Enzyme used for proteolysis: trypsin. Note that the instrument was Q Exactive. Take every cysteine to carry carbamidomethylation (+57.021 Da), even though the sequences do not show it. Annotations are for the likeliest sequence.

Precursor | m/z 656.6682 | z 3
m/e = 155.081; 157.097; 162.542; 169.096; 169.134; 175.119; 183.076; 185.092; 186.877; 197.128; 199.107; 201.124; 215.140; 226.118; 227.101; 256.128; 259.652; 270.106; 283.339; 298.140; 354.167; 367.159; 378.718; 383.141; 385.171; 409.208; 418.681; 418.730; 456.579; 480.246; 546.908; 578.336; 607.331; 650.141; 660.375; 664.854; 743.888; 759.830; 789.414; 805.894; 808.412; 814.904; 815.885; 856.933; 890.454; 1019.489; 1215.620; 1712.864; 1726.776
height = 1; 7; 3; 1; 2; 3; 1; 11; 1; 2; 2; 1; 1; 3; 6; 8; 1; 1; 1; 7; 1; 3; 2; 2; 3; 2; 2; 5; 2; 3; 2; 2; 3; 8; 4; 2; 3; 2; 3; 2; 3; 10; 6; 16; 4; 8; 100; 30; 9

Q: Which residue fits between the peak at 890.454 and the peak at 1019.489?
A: The observed gap, 129.035, agrees with the residue mass of glutamate (E), 129.043.

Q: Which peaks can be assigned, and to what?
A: 1215.620 -> y(10), 1712.864 -> y(15), 856.933 -> y(15)²⁺, 185.092 -> b(2), 1019.489 -> y(8), 256.128 -> b(3), 298.140 -> int APE, 157.097 -> a(2), 227.101 -> int PE, 890.454 -> y(7), 660.375 -> y(5), 385.171 -> int PEAS, 789.414 -> y(6), 808.412 -> y(14)²⁺, 743.888 -> y(13)²⁺, 175.119 -> y(1), 664.854 -> y(11)²⁺, 199.107 -> int PE-CO, 197.128 -> int PV, 169.134 -> int PV-CO, 201.124 -> int SI, 169.096 -> int PA

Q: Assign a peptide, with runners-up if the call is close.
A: SPAPEASIPVETEVKEER
Confidence: 0.99

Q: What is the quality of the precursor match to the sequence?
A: m/z calculated: 656.6689. Resulting error: -1.0 ppm.